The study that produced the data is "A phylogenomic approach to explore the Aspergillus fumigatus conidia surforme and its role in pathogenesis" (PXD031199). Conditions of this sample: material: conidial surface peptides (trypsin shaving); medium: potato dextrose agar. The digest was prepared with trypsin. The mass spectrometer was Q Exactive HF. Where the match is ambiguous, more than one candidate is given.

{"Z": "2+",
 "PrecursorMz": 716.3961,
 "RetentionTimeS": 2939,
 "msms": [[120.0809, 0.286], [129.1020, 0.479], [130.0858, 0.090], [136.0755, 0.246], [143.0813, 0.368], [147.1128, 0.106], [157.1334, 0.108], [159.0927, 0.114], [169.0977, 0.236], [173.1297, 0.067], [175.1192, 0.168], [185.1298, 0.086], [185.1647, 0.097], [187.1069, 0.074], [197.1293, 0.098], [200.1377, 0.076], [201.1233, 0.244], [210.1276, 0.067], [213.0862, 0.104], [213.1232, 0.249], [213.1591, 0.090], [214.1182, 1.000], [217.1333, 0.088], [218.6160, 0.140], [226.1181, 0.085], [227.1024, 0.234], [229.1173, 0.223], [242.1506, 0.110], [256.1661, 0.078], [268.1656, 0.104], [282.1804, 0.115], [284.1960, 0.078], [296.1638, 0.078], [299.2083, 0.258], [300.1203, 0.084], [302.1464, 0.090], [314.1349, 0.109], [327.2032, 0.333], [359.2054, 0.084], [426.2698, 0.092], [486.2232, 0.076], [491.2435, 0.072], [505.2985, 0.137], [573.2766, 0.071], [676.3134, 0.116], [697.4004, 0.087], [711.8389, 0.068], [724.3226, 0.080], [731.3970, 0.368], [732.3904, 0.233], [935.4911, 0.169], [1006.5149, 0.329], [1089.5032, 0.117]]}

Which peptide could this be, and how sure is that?
AAALVAGFPESTAVK
Assignment confidence: almost certain, 99%
Alternative assignments: -

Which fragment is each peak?
y1	147.1128
y5	505.2985
y7	731.3970
y9	935.4911
y10	1006.5149
b2	143.0813
b3	214.1182
b4	327.2032
b5	426.2698
y1-H2O	129.1020
y1-NH3	130.0858
y3-H2O	299.2083
internal-AAL	256.1661
internal-ALV	284.1960
internal-PES	314.1349
internal-PESTA	486.2232
immonium F	120.0809

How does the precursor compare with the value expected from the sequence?
The deviation from the calculated m/z of 716.3957 is +0.5 ppm.

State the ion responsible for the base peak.
The peak at m/z 214.1182 is the ion b3, which here means the first 3 residues (AAA), charge 1+.

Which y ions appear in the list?
y1, y5, y7, y9 and y10.